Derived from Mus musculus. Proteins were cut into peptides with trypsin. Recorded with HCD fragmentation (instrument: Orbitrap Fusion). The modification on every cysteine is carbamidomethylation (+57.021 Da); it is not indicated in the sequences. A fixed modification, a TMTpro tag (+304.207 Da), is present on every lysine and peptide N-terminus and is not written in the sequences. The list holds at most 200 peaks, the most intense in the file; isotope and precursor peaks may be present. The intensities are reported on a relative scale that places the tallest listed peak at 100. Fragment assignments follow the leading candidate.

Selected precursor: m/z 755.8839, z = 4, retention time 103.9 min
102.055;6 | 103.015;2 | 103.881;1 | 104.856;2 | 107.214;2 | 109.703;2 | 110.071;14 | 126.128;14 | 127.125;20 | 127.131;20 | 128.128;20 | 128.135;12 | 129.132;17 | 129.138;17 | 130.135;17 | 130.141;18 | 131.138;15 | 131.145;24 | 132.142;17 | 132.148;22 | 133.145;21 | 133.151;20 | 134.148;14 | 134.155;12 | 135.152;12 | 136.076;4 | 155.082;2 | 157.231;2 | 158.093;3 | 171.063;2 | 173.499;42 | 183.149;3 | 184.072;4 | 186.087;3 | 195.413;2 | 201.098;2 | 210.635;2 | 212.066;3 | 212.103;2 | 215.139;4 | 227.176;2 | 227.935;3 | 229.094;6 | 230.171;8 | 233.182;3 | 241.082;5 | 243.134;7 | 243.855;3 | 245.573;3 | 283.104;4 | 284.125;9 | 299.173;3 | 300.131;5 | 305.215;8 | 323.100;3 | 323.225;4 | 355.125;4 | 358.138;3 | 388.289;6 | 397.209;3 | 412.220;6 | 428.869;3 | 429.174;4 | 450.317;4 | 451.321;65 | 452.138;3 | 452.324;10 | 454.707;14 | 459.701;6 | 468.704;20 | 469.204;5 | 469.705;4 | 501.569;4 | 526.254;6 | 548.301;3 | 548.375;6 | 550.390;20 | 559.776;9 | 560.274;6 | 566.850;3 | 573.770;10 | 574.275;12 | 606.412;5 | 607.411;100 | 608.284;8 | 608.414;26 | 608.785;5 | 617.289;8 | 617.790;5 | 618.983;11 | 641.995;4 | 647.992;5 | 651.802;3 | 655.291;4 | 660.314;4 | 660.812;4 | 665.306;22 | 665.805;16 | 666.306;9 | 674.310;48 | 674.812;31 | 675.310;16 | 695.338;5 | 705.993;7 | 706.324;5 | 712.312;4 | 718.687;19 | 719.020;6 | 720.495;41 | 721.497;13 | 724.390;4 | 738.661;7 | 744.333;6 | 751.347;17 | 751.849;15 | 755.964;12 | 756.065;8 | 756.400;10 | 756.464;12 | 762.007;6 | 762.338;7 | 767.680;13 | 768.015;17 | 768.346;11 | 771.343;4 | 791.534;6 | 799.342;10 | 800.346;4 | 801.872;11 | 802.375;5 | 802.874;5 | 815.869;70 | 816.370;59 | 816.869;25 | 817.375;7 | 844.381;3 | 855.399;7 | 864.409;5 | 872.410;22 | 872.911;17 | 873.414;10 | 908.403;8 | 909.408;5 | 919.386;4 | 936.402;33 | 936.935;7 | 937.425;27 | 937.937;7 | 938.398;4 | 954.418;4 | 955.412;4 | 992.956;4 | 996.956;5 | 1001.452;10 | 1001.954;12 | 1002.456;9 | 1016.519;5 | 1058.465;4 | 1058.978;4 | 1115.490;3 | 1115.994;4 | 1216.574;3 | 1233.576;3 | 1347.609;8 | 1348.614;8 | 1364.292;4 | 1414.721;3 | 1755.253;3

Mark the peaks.
451.32  y1
550.39  y2
607.41  y3
720.50  y4
791.53  y5
712.31  b3
799.34  b4
936.40  b5
468.70  b5^2
573.77  b7^2
1233.58  b8
617.29  b8^2
1347.61  b9
674.31  b9^2
751.35  b11^2
815.87  b12^2
872.41  b13^2
936.94  b14^2
1001.45  b15^2
1058.47  b16^2
1115.49  b17^2
459.70  b5-H2O^2
608.28  b8-H2O^2
665.31  b9-H2O^2
771.34  a4
908.40  a5
155.08  internal PG
158.09  internal NA-CO
186.09  internal NA
201.10  internal NN-CO
212.10  internal NP
215.14  internal EL-CO
229.09  internal NN
243.13  internal EL
284.13  internal PGE
299.17  internal NAI
300.13  internal NNA
358.14  internal ENN
397.21  internal PGEL
412.22  internal PLSN
429.17  internal ENNA
526.25  internal PGELE
655.29  internal PGELEE
102.06  imm E
110.07  imm H
305.22  cleaved tag
126.13  reporter
127.13  reporter
127.13  reporter
128.13  reporter
128.14  reporter
129.13  reporter
129.14  reporter
130.14  reporter
130.14  reporter
131.14  reporter
131.15  reporter
132.14  reporter
132.15  reporter
133.15  reporter
133.15  reporter
134.15  reporter
134.16  reporter
135.15  reporter
452.32  y1+i
469.20  b5^2+i
469.71  b5^2+2i
574.28  b7^2+i
608.41  y3+i
608.79  b8-H2O^2+i
617.79  b8^2+i
665.81  b9-H2O^2+i
666.31  b9-H2O^2+2i
674.81  b9^2+i
675.31  b9^2+2i
721.50  y4+i
751.85  b11^2+i
800.35  b4+i
816.37  b12^2+i
816.87  b12^2+2i
817.38  b12^2+3i
872.91  b13^2+i
873.41  b13^2+2i
909.41  a5+i
1001.95  b15^2+i
1002.46  b15^2+2i
1115.99  b17^2+i
1348.61  b9+i

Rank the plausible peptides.
SCCSHPLSNPGELEENNAIGVK
Confidence: 99%